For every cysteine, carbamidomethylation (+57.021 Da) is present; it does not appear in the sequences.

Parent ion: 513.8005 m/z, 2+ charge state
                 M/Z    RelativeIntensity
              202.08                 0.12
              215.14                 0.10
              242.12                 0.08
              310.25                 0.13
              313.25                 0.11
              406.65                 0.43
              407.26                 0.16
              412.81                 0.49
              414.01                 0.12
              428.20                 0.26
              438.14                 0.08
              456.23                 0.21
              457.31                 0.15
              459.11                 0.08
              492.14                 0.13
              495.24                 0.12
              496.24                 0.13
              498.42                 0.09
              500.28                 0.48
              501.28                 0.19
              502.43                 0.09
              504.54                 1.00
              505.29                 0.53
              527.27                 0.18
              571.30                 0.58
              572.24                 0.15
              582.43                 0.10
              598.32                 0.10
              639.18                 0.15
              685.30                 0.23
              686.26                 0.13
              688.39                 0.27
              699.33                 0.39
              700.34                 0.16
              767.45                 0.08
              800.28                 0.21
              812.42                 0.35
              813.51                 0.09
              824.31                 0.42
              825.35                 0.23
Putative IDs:
1) ITIQAPIDR, 99%
PTMs: none
Chemical formula: C45H79N13O14
Theoretical neutral mass: 1025.5869 Da
Residues the ladder does not order: I1-T2, P6-R9
Peak annotations: {"prec-H2O++": 504.54, "y5": 571.30, "y4": 500.28, "y7++": 406.65, "y6": 699.33, "y7": 812.42, "a4": 428.20, "b4": 456.23, "y4 isotope": 501.28, "b5": 527.27, "y6 isotope": 700.34, "y5 isotope": 572.24, "b3-H2O": 310.25, "b2": 215.14, "y7 isotope": 813.51, "b4-H2O": 438.14}

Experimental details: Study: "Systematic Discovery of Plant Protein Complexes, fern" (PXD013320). Organism(s): Ceratopteris richardii. Protein digestion was performed with trypsin. Mass spectrometer: Orbitrap Fusion. Fragment tolerance: 0.5 m/z.